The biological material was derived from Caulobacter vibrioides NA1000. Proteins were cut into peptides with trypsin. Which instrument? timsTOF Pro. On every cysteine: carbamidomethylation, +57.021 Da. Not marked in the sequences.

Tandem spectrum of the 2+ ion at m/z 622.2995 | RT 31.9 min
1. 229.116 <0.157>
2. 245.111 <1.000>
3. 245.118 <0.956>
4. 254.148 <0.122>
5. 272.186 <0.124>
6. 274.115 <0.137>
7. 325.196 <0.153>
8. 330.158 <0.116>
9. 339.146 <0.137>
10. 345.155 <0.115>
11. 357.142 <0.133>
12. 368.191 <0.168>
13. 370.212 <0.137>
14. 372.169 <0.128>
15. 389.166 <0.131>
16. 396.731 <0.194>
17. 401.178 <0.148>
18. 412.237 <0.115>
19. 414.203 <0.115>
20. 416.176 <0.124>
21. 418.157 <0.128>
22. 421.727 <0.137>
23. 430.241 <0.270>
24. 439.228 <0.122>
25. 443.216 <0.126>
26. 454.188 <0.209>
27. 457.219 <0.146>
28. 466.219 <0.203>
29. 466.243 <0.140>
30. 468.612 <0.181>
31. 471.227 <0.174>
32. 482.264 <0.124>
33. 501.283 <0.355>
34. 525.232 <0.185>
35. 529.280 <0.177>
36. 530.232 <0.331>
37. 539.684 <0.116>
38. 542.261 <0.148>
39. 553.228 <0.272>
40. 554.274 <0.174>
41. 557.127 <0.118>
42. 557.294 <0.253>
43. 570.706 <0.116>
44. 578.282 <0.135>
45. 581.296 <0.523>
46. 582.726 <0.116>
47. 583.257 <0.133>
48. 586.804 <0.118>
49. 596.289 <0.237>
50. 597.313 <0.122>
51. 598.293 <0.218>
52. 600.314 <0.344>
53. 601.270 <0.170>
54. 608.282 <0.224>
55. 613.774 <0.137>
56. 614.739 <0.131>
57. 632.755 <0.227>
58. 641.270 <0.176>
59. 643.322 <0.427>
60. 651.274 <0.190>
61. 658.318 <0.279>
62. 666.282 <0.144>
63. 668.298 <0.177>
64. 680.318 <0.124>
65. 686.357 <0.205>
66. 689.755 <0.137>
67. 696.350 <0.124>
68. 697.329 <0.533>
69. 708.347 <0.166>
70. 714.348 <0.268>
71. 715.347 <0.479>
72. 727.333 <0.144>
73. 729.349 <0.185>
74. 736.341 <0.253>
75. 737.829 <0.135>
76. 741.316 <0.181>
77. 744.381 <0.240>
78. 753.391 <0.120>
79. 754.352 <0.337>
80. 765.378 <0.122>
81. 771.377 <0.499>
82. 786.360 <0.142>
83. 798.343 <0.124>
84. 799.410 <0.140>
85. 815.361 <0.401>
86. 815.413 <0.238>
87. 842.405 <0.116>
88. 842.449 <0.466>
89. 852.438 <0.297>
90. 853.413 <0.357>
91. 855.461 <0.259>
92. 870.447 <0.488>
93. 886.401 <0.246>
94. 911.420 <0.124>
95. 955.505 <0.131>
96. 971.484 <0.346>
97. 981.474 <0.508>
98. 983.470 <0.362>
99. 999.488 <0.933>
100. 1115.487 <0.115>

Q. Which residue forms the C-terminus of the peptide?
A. That is glutamate (E).

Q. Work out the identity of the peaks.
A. 245.111 (y2 +PE) | 786.360 (y8) | 529.280 (b5) | 643.322 (b6 +N) | 714.348 (b7 +A) | 771.377 (b8 +G) | 870.447 (b9 +V) | 999.488 (b10 +E) | 254.148 (b3-H2O) | 696.350 (b7-H2O) | 697.329 (b7-NH3) | 754.352 (b8-NH3) | 852.438 (b9-H2O) | 853.413 (b9-NH3) | 981.474 (b10-H2O) | 501.283 (a5) | 686.357 (a7) | 842.449 (a9) | 345.155 (int(ASW)) | 372.169 (int(WAN))

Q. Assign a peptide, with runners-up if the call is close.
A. IASWANAGVEPE (secure)

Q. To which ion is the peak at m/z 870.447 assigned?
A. Peak m/z 870.447 -> b9: the first 9 residues (IASWANAGV), charge 1+.

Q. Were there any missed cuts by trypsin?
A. Zero.

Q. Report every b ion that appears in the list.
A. b5, b6, b7, b8, b9 and b10.

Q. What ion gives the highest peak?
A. m/z 245.111 corresponds to y2, i.e. the last 2 residues (PE), charge 1+.